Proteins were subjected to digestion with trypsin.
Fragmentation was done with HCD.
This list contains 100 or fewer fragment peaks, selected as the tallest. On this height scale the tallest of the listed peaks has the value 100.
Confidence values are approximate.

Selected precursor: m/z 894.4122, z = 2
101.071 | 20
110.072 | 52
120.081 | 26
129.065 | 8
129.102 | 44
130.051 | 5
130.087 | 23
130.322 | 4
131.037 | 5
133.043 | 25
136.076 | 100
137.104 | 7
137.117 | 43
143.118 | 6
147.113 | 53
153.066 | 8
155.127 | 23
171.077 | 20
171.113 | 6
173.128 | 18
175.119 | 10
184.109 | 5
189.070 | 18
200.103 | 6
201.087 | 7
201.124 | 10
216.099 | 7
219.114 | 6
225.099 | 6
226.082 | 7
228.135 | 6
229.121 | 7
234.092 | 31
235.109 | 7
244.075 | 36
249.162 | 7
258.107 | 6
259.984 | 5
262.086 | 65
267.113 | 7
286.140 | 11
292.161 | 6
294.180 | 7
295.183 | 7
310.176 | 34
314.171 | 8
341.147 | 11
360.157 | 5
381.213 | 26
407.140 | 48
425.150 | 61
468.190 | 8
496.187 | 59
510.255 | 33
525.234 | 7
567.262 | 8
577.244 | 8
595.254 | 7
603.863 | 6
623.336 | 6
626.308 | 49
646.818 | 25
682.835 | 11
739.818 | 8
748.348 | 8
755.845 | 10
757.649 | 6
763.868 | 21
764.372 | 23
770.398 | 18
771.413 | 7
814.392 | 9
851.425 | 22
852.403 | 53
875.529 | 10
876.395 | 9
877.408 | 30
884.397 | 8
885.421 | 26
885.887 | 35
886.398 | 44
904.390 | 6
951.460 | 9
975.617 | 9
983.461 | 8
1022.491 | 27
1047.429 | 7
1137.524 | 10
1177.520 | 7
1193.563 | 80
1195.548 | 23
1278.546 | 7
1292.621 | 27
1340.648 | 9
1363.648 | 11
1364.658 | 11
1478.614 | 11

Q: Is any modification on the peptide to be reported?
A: Yes, it is modified: carbamidomethylation on C1.

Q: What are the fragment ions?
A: {"y1": 147.113, "y2": 310.176, "y3": 381.213, "y4": 510.255, "y5": 623.336, "y6": 770.398, "y7": 885.421, "y8": 1022.491, "y10": 1193.563, "y11": 1292.621, "y11++": 646.818, "y12": 1363.648, "y13++": 763.868, "y14++": 814.392, "b2": 262.086, "b3": 425.150, "b4": 496.187, "b5": 595.254, "b11": 1278.546, "b13": 1478.614, "b13++": 739.818, "y1-H2O": 129.102, "y1-NH3": 130.087, "b2-H2O": 244.075, "b3-H2O": 407.140, "b5-H2O": 577.244, "a1": 133.043, "a2": 234.092, "a4": 468.190, "a5": 567.262, "prec-NH3++": 885.887, "internal-AV-CO": 143.118, "internal-AV": 171.113, "internal-EA": 201.087, "internal-AVG": 228.135, "internal-YA": 235.109, "internal-IEA": 314.171, "immonium H": 110.072, "immonium F": 120.081, "immonium Y": 136.076, "y13++ isotope": 764.372, "y12 isotope": 1364.658}

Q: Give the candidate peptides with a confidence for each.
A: C(+57.02)TYAVGNHDFIEAYK (confidence 99%)

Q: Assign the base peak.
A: m/z 136.076, ion immonium Y, the immonium ion of tyrosine.